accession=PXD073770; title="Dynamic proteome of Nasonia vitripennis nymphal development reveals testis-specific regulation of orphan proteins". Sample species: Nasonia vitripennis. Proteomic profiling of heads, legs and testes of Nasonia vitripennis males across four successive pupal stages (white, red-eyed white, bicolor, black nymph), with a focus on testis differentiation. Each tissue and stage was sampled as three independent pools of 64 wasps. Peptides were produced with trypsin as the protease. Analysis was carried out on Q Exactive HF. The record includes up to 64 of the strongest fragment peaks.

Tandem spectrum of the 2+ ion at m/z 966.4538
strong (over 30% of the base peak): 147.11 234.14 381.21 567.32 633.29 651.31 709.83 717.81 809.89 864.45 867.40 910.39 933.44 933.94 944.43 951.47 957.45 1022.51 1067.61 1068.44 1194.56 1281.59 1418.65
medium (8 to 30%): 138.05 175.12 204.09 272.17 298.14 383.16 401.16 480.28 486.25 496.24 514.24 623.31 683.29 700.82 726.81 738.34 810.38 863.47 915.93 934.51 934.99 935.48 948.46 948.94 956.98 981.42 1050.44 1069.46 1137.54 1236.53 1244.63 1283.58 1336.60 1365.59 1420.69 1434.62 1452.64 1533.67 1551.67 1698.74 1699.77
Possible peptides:
  TPDSLHSGDASPAESVFSK | 99%
Elemental formula: C82H126N22O32 | Backbone bonds with an ion: 17 of 18 | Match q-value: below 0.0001 | Neutral mass: 1930.893 Da | Stretches of unproven order: P12-A13
Assigned peaks:
147.11  y1 +K
234.14  y2 +S
381.21  y3 +F
480.28  y4 +V
567.32  y5 +S
864.45  y8 +PAE
951.47  y9 +S
1022.51  y10 +A
1137.54  y11 +D
1194.56  y12 +G
1281.59  y13 +S
1418.65  y14 +H
709.83  y14++
809.89  y16++ +SL
867.40  y17++ +D
915.93  y18++ +P
401.16  b4
514.24  b5 +L
651.31  b6 +H
738.34  b7 +S
910.39  b9 +GD
981.42  b10 +A
1236.53  b13 +SPA
1365.59  b14 +E
683.29  b14++
1452.64  b15 +S
726.81  b15++
1551.67  b16 +V
1698.74  b17 +F
700.82  y14-H2O++
383.16  b4-H2O
496.24  b5-H2O
633.29  b6-H2O
1050.44  b11-H2O
1434.62  b15-H2O
717.81  b15-H2O++
1533.67  b16-H2O
486.25  a5
623.31  a6
957.45  p-H2O++
298.14  PAE internal